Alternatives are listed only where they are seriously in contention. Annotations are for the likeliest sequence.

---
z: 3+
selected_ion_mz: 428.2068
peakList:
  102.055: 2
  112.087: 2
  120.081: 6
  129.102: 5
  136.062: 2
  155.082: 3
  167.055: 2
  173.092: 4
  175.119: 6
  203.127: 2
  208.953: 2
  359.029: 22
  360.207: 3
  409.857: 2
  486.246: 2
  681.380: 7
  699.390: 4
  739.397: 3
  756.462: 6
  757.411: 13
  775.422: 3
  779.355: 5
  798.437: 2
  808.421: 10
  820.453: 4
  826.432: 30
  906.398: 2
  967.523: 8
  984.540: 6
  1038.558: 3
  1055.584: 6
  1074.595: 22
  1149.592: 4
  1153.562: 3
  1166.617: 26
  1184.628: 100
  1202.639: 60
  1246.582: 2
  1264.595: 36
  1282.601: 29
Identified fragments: b7-H3PO4 826.432, parent 1282.601, b6 757.411, y6-H3PO4 681.380, y9-H3PO4 1055.584, y1 175.119, y8-H3PO4 984.540, immonium F 120.081, y6 779.355, a2 173.092, y9 1153.562, b6-H2O 739.397, a1 102.055, b4-H2O 486.246, b7-H2O 906.398, immonium R-NH3 112.087
Ranking: {"EAFRPRS(+79.97)PSR": "very likely", "EAFRPRSPS(+79.97)R": "long shot"}
Same sequence; the site is what is uncertain.
Modified residues: phosphorylation on S7; Error: +0.5 ppm; Intensity explained: 28%; Species: Exaiptasia diaphana; Observed mass: 1281.599 Da; Stretches of unproven order: A2-R4, P5-R6, S7-S9

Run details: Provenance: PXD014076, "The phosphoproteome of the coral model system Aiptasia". The sample was obtained from Exaiptasia diaphana. Sample details: material: whole anemones; extract: TiO2 phosphopeptide enrichment after high pH fractionation. Protein cleavage by trypsin. The software merged each recognised isotope cluster into one peak at charge 1.